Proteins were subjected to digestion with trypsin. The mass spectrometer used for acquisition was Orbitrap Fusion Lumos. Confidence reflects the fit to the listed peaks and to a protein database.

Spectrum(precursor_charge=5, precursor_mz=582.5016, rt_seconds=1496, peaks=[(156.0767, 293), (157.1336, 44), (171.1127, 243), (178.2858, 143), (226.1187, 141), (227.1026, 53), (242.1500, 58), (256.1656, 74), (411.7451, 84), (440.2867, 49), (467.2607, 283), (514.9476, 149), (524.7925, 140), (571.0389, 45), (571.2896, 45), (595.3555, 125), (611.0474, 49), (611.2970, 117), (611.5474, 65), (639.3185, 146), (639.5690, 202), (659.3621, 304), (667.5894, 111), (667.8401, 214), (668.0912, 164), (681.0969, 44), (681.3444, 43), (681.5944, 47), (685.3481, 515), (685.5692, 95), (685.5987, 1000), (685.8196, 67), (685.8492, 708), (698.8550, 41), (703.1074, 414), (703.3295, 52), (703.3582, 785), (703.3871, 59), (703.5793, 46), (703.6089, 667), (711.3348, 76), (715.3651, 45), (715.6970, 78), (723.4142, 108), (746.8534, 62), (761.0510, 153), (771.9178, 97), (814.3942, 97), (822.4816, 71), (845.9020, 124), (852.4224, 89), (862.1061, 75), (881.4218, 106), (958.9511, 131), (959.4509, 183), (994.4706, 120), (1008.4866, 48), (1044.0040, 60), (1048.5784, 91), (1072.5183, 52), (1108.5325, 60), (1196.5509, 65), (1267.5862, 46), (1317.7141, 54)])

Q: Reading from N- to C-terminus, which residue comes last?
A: Histidine, symbol H.

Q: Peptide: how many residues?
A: It has 26 residues.

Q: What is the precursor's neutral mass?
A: Using (m/z − 1.00728) × 5, the mass is 2907.472 Da.

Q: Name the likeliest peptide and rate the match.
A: VAALLC(+57.02)HDTFTHPQPTAPEVQKPTLH 99%

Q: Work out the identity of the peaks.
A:
ion	m/z
y_1	156.08
y_4	467.26
y_5	595.36
y_6	723.41
y_7	822.48
y_7^2	411.75
y_9	1048.58
y_9^2	524.79
y_12	1317.71
y_12^2	659.36
y_14^2	771.92
y_14^3	514.95
y_19^3	715.37
y_20^3	761.05
y_21^3	814.39
b_2	171.11
b_3	242.15
b_19^2	1044.00
AAL internal	256.17
KPTL internal	440.29
y_19^3 iso1	715.70

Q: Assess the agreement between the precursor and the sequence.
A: Expected m/z 582.5013; deviation +0.5 ppm.